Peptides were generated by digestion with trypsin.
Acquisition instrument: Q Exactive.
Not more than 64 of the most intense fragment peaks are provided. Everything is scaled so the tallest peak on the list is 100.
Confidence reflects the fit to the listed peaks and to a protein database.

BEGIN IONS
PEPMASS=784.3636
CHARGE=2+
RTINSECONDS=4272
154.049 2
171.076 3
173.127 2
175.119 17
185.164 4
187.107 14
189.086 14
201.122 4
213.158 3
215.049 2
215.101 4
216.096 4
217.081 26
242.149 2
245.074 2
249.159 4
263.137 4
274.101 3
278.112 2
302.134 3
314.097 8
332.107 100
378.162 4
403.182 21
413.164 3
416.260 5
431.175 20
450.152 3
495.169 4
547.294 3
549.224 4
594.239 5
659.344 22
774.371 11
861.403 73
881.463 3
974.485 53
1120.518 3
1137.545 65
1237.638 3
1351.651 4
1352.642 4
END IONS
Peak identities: 175.119: y1 +R; 416.260: y3 +LQ; 659.344: y5 +NE; 774.371: y6 +D; 861.403: y7 +S; 974.485: y8 +I; 1137.545: y9 +Y; 1351.651: y11 +DV; 217.081: b2 +SE; 332.107: b3 +D; 431.175: b4 +V; 594.239: b5 +Y; 1120.518: y9-17; 314.097: b3-18; 413.164: b4-18; 189.086: a2; 403.182: a4; 173.127: int. IS-28; 187.107: int. DV-28; 201.122: int. IS; 215.101: int. DV; 242.149: int. LQ; 245.074: int. ED; 263.137: int. VY; 378.162: int. DVY
Proposed peptide: SEDVYISDNELQR [high]
PTMs: none; Error: -2.3 ppm; Order not shown by the fragments: S1-E2, N9-E10, L11-Q12